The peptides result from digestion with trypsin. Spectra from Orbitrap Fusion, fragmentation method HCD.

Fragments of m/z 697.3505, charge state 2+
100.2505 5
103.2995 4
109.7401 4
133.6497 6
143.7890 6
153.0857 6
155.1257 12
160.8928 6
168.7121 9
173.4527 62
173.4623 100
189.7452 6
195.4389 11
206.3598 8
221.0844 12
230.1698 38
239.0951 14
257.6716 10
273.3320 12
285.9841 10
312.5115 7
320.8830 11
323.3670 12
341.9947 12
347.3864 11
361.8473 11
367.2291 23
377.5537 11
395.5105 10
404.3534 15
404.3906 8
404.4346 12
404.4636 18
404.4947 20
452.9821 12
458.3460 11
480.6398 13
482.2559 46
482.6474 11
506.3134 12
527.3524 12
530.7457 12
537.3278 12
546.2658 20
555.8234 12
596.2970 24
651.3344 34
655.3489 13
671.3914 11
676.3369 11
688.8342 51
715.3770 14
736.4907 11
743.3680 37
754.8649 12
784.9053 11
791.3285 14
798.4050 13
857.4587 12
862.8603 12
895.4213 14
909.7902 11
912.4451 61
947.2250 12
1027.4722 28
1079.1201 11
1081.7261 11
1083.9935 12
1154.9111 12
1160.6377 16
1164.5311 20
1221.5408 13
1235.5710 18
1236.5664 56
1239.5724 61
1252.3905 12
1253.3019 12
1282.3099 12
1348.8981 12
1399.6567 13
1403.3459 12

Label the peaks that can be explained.
651.3344 y5, 798.4050 y6 +F, 912.4451 y7 +N, 1027.4722 y8 +D, 367.2291 b1 +(tmt)-H, 482.2559 b2 +D, 596.2970 b3 +N, 743.3680 b4 +F, 546.2658 b7²⁺ +PHN, 895.4213 y7-NH3, 715.3770 a4, 688.8342 parent-NH3²⁺, 230.1698 intact tag

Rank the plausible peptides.
  (tmt)-HDNFPHNQR - very high

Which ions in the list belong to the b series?
b1, b2, b3, b4 and b7.

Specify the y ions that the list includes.
y5, y6, y7 and y8.

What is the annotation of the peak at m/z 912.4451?
m/z 912.4451 is assigned as y7, that is, the last 7 residues (NFPHNQR), charge 1+.